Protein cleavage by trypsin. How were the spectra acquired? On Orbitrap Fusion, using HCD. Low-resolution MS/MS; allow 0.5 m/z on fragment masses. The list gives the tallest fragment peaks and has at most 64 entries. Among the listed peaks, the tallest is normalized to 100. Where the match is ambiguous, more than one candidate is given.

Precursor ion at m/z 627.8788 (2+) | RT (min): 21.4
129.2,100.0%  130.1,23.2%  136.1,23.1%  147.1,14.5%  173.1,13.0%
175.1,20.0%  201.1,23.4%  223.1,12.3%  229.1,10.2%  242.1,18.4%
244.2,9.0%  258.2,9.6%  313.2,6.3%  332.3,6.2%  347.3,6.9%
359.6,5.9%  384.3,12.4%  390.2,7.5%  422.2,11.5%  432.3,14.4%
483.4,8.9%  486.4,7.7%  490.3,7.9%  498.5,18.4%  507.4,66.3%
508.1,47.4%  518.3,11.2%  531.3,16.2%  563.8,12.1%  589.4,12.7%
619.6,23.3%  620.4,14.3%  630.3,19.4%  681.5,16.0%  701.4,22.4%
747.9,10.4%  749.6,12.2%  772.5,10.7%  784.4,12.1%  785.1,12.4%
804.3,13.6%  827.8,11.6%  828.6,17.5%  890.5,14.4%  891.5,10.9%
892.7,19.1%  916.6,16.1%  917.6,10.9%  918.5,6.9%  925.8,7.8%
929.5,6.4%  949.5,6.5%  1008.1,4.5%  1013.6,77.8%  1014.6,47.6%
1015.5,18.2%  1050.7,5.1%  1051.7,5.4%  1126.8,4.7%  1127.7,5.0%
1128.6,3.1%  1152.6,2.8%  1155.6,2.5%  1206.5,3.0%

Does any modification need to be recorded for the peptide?
No modification to report.

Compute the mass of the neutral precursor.
Taking the proton mass 1.00728 off the m/z and then multiplying by 2 gives 1253.743 Da.

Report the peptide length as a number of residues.
Peptide length = 13 residues.

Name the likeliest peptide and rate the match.
KLPGSAAVVGVTR, confident

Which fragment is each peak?
175.1 (y1+); 242.1 (b2+); 258.2 (y2-H2O+); 313.2 (b7++); 432.3 (y4+); 483.4 (b5+); 490.3 (b11++); 498.5 (y11-H2O++); 507.4 (y11++); 531.3 (y5+); 563.8 (y12++); 630.3 (y6+); 701.4 (y7+); 772.5 (y8+); 916.6 (y10+); 917.6 (y10+ M+1); 1013.6 (y11+); 1014.6 (y11+ M+1); 1126.8 (y12+)

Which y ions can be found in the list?
y1, y4, y5, y6, y7, y8, y10, y11 and y12.

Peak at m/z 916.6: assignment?
That's y10+ at m/z 916.6, in other words the last 10 residues (GSAAVVGVTR), charge 1+.

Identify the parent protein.
Death-inducer obliterator 1 (Dido1, Q8C9B9), residues 624 to 636.

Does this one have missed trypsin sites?
1 (after K1).